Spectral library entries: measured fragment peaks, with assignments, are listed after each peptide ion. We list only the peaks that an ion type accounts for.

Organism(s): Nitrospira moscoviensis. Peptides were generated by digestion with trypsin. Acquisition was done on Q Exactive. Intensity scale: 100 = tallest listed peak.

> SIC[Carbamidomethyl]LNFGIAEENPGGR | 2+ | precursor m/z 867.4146
120.080 100 F immonium
133.042 58 C(cam) immonium
173.127 59 a2
175.118 48 y1
201.122 32 b2
361.154 38 b3
386.214 60 y4
388.162 24 int(C[Carbamidomethyl]LN)
500.256 31 y5
629.300 23 y6
758.335 35 y7
829.376 69 y8
858.908 19 p-NH3++
999.482 78 y10
1146.551 45 y11
1243.569 21 y12-NH3
1260.581 44 y12
1373.675 24 y13
Match confidence: 99%

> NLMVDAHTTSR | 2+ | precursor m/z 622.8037
86.097 21 L/I immonium
104.053 46 M immonium
110.071 47 H immonium
175.118 14 y1
200.138 100 a2
203.120 7 int(MV-CO)
209.102 9 int(AH)
228.133 46 b2
231.114 8 int(MV)
346.139 7 int(MVD)
359.174 28 b3
363.196 8 y3
443.720 10 y8++
464.247 9 y4
500.731 9 y9-NH3++
573.267 7 b5
672.339 33 y6
787.367 38 y7
886.435 33 y8
1017.472 36 y9
Match confidence: 99%